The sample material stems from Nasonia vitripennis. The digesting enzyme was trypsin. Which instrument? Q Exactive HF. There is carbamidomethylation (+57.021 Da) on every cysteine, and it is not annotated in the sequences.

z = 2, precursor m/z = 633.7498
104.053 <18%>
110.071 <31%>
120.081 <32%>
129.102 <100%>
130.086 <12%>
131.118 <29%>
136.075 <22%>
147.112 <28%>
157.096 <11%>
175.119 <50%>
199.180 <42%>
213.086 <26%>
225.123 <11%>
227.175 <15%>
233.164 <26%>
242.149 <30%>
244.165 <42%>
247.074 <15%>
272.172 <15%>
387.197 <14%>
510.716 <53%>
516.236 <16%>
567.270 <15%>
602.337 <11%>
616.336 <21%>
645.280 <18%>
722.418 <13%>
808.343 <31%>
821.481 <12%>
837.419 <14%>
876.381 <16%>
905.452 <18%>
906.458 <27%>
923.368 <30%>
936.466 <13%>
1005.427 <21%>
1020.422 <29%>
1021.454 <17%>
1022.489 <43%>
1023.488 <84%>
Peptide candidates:
- MDPDYEEPDR: 0.99
Chemical formula: C52H75N13O22S
Theoretical neutral mass: 1265.4870 Da
Mass error: -1.6 ppm
Explained intensity: 28%
Bonds covered: 7 of 9
Observed mass: 1265.485 Da
Order not fixed by the main ion series: M1-D2, P8-D9
Fragment annotation: 510.72 -> y8++; 175.12 -> y1; 808.34 -> y6; 923.37 -> y7; 1020.42 -> y8; 136.08 -> immonium Y; 104.05 -> immonium M; 645.28 -> y5; 516.24 -> y4; 247.07 -> b2; 387.20 -> y3